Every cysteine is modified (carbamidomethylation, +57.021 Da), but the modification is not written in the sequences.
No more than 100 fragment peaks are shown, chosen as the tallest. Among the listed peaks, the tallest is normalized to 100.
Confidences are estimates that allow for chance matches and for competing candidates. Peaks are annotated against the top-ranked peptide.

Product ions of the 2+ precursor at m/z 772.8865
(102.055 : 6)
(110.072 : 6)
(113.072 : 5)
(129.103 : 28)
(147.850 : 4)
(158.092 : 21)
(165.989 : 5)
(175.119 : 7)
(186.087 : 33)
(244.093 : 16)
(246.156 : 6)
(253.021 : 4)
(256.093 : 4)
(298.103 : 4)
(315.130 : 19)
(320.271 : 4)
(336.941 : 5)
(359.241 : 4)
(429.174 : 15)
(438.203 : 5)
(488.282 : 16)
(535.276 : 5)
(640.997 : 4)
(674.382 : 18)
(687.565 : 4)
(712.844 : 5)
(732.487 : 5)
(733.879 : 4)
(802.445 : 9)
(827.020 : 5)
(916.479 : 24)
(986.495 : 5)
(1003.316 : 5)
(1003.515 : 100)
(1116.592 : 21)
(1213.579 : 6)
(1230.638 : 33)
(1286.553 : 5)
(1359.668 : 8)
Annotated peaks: y1+ +R at 175.119 | y2+ +A at 246.156 | y3+ +I at 359.241 | y4+ +E at 488.282 | y6+ +SV at 674.382 | y7+ +Q at 802.445 | y8+ +N at 916.479 | y9+ +S at 1003.515 | y10+ +I at 1116.592 | y11+ +N at 1230.638 | y12+ +E at 1359.668 | b2+ +NA at 186.087 | b3+ +E at 315.130 | b4+ +N at 429.174 | y9-NH3+ at 986.495 | b3-NH3+ at 298.103 | a2+ at 158.092 | internal-EN at 244.093 | immonium E at 102.055
Rank 1: NAENISNQSVEIAR
Match confidence: confident
Molecular formula: C62H105N21O25
Precursor mass error: -0.4 ppm
Backbone bonds with an ion: 11 of 13
Source protein: Toxic anion resistance protein (PV946_16575, A0A9Q3LHE8)
Taxon: Bacillus amyloliquefaciens
Order taken from the database: N1-A2, S9-V10

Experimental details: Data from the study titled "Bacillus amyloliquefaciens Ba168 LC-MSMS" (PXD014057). Sampled organism(s): Bacillus amyloliquefaciens. The sample: strain: Ba168 (CGMCC 6462); material: culture supernatant proteins; medium: inorganic nitrogen medium (glucose, ammonium sulfate); time: 72 h; extract: ammonium sulfate precipitate, tryptic digest. Enzymatic digestion was performed using trypsin. Measurements were performed with Q Exactive as the instrument.